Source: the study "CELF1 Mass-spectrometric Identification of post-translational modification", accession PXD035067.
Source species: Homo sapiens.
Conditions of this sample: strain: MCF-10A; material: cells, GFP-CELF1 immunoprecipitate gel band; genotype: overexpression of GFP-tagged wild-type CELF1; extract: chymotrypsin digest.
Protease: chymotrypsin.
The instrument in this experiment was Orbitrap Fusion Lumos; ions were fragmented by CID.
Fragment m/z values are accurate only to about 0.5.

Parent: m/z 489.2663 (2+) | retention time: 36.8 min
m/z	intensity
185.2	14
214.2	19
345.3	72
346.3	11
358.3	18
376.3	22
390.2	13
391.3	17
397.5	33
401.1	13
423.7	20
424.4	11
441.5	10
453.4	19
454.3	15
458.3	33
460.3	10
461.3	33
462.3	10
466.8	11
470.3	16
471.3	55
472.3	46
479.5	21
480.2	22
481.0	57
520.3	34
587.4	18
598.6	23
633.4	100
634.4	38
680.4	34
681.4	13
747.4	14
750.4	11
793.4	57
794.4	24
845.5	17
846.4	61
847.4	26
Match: GAVYEINVL
Confidence: high, 99%
Modifications: none | Molecular formula: C45H72N10O14 | Theoretical neutral mass: 976.5229 Da | Mass error: -5.0 ppm | Intensity explained: 43% | Cleavages seen: 6 of 8 | From protein: CUGBP Elav-like family member 1 (CELF1, Q92879) | Measured neutral mass: 976.518 Da | Order not shown by the fragments: G1-V3
Labelled peaks: 345.3 y3; 458.3 y4; 587.4 y5; 750.4 y6; 391.3 b4; 520.3 b5; 633.4 b6; 747.4 b7; 846.4 b8; 214.2 y2-NH3; 480.2 p-H2O^2; 634.4 b6 isotope; 847.4 b8 isotope